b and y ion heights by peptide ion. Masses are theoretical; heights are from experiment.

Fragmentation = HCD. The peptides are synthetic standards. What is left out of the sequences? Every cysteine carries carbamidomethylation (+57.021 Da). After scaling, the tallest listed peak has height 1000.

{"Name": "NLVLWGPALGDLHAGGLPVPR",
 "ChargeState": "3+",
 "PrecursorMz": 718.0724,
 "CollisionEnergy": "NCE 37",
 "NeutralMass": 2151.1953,
 "peak_mz": [175.12, 186.12, 228.13, 272.17, 327.20, 371.24, 440.29, 452.26, 468.29, 508.80, 581.38, 594.83, 626.37, 638.40, 651.37, 683.39, 686.89, 695.42, 735.41, 763.93, 766.46, 856.97, 903.52, 913.51, 1016.60, 1131.63, 1188.65, 1301.73, 1372.77, 1469.82, 1526.84],
 "I": [98, 29, 943, 332, 1000, 23, 69, 165, 268, 69, 45, 93, 32, 95, 154, 36, 36, 408, 326, 377, 598, 76, 463, 32, 283, 113, 523, 151, 83, 50, 88],
 "ann": ["y(1)", "y(3)^2+", "b(2)", "y(2)", "b(3)", "y(3)", "b(4)", "y(9)^2+", "y(4)", "y(10)^2+", "y(5)", "y(12)^2+", "b(5)", "y(6)", "y(13)^2+", "b(6)", "y(14)^2+", "y(7)", "y(15)^2+", "y(16)^2+", "y(8)", "y(17)^2+", "y(9)", "y(18)^2+", "y(10)", "y(11)", "y(12)", "y(13)", "y(14)", "y(15)", "y(16)"]}

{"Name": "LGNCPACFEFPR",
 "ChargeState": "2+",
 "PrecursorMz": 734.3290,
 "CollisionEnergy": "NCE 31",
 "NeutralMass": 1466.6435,
 "peak_mz": [171.11, 175.12, 272.17, 285.16, 419.24, 445.19, 512.24, 548.28, 592.25, 613.28, 695.35, 855.38, 926.42, 1023.47, 1049.42, 1183.50, 1196.49, 1297.55, 1354.57],
 "I": [47, 38, 133, 177, 118, 79, 101, 57, 102, 10, 140, 156, 147, 1000, 3, 92, 4, 14, 37],
 "ann": ["b(2)", "y(1)", "y(2)", "b(3)", "y(3)", "b(4)", "y(8)^2+", "y(4)", "y(9)^2+", "b(6)", "y(5)", "y(6)", "y(7)", "y(8)", "b(9)", "y(9)", "b(10)", "y(10)", "y(11)"]}

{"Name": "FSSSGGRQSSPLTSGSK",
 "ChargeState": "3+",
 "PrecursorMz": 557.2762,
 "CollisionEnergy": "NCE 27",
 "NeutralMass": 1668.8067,
 "peak_mz": [147.11, 235.11, 291.17, 345.20, 378.20, 404.19, 479.25, 491.22, 496.26, 539.75, 596.29, 602.82, 631.33, 674.84, 679.32, 689.38, 718.36, 761.88],
 "I": [39, 264, 16, 88, 30, 11, 48, 36, 26, 14, 12, 62, 190, 222, 20, 97, 1000, 507],
 "ann": ["y(1)", "b(2)", "y(3)", "y(7)^2+", "y(4)", "b(8)^2+", "y(5)", "b(10)^2+", "y(10)^2+", "b(11)^2+", "b(12)^2+", "y(12)^2+", "y(13)^2+", "y(14)^2+", "b(7)", "y(7)", "y(15)^2+", "y(16)^2+"]}

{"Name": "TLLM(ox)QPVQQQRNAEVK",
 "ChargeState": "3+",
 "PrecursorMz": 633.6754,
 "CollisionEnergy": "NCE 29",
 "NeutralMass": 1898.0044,
 "peak_mz": [147.11, 215.14, 246.18, 328.22, 375.22, 446.26, 475.26, 486.76, 550.79, 560.30, 600.33, 603.32, 648.85, 712.88, 716.40, 786.40, 827.42, 842.94, 844.46, 899.49, 972.52, 1100.58, 1296.70, 1424.76],
 "I": [77, 458, 179, 115, 8, 10, 68, 20, 45, 12, 87, 32, 1000, 508, 15, 755, 15, 904, 11, 19, 35, 31, 65, 9],
 "ann": ["y(1)", "b(2)", "y(2)", "b(3)", "y(3)", "y(4)", "b(4)", "y(8)^2+", "y(9)^2+", "y(5)", "y(10)^2+", "b(5)", "y(11)^2+", "y(12)^2+", "y(6)", "y(13)^2+", "b(14)^2+", "y(14)^2+", "y(7)", "y(15)^2+", "y(8)", "y(9)", "y(11)", "y(12)"]}

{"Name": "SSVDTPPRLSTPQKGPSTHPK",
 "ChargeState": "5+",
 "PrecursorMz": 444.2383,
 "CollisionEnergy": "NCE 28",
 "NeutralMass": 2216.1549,
 "peak_mz": [147.11, 175.07, 244.17, 359.53, 362.19, 381.22, 393.22, 426.24, 482.27, 538.80, 544.31, 576.66, 579.30, 610.34, 648.68, 666.36, 723.38, 851.47, 864.48],
 "I": [167, 305, 355, 112, 130, 37, 37, 51, 105, 230, 288, 1000, 53, 457, 547, 140, 233, 66, 54],
 "ann": ["y(1)", "b(2)", "y(2)", "y(10)^3+", "y(7)^2+", "y(3)", "y(11)^3+", "y(8)^2+", "y(4)", "y(10)^2+", "y(15)^3+", "y(16)^3+", "b(17)^3+", "y(17)^3+", "y(18)^3+", "y(6)", "y(7)", "y(8)", "y(16)^2+"]}

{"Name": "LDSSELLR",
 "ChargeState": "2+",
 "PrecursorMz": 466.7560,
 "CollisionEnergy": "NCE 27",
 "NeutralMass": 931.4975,
 "peak_mz": [175.12, 229.12, 265.67, 288.20, 309.18, 316.15, 352.70, 401.29, 403.18, 410.21, 530.33, 532.22, 617.36, 645.31, 704.39, 758.39, 819.42],
 "I": [59, 401, 1, 50, 4, 39, 15, 106, 2, 2, 158, 9, 191, 5, 1000, 2, 574],
 "ann": ["y(1)", "b(2)", "y(4)^2+", "y(2)", "y(5)^2+", "b(3)", "y(6)^2+", "y(3)", "b(4)", "y(7)^2+", "y(4)", "b(5)", "y(5)", "b(6)", "y(6)", "b(7)", "y(7)"]}

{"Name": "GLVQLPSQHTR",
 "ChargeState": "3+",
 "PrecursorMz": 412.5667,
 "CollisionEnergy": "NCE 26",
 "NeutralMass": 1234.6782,
 "peak_mz": [171.11, 175.12, 207.12, 270.18, 276.17, 314.66, 363.19, 398.24, 413.23, 419.73, 483.76, 511.32, 533.29, 541.28, 628.32, 725.37, 838.45],
 "I": [193, 31, 4, 61, 46, 39, 730, 6, 113, 408, 63, 5, 87, 46, 140, 1000, 194],
 "ann": ["b(2)", "y(1)", "y(3)^2+", "b(3)", "y(2)", "y(5)^2+", "y(6)^2+", "b(4)", "y(3)", "y(7)^2+", "y(8)^2+", "b(5)", "y(9)^2+", "y(4)", "y(5)", "y(6)", "y(7)"]}

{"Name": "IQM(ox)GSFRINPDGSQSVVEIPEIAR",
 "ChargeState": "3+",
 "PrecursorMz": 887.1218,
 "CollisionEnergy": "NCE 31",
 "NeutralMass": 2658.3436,
 "peak_mz": [175.12, 242.15, 246.16, 293.17, 359.24, 389.19, 446.21, 532.27, 585.34, 698.42, 710.34, 774.37, 798.92, 817.88, 827.46, 836.41, 855.94, 867.42, 926.53, 949.49, 981.47, 1025.60, 1063.54, 1107.58, 1112.63, 1136.09, 1209.61, 1240.69, 1275.61, 1384.74, 1419.67],
 "I": [118, 325, 27, 37, 64, 42, 26, 37, 764, 391, 32, 103, 49, 166, 657, 67, 52, 75, 1000, 99, 37, 245, 348, 38, 461, 163, 253, 67, 68, 51, 73],
 "ann": ["y(1)", "b(2)", "y(2)", "y(5)^2+", "y(3)", "b(3)", "b(4)", "b(9)^2+", "y(5)", "y(6)", "b(13)^2+", "b(14)^2+", "y(15)^2+", "b(15)^2+", "y(7)", "b(7)", "y(16)^2+", "b(16)^2+", "y(8)", "b(8)", "b(18)^2+", "y(9)", "b(9)", "y(20)^2+", "y(10)", "y(21)^2+", "y(22)^2+", "y(11)", "b(11)", "y(13)", "b(13)"]}

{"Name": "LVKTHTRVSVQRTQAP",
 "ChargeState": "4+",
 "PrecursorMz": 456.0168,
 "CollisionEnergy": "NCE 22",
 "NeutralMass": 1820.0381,
 "peak_mz": [116.07, 187.11, 213.16, 374.56, 417.25, 442.30, 469.28, 494.27, 502.97, 511.81, 536.97, 545.65, 561.34, 569.33, 569.99, 572.32, 621.85, 700.37, 740.90, 817.98],
 "I": [239, 35, 12, 3, 3, 3, 10, 4, 4, 3, 56, 295, 7, 1000, 358, 5, 6, 2, 6, 10],
 "ann": ["y(1)", "y(2)", "b(2)", "b(10)^3+", "b(11)^3+", "b(4)", "b(12)^3+", "y(13)^3+", "b(13)^3+", "b(9)^2+", "y(14)^3+", "b(14)^3+", "b(10)^2+", "b(15)^3+", "y(15)^3+", "y(5)", "y(11)^2+", "y(6)", "y(13)^2+", "b(14)^2+"]}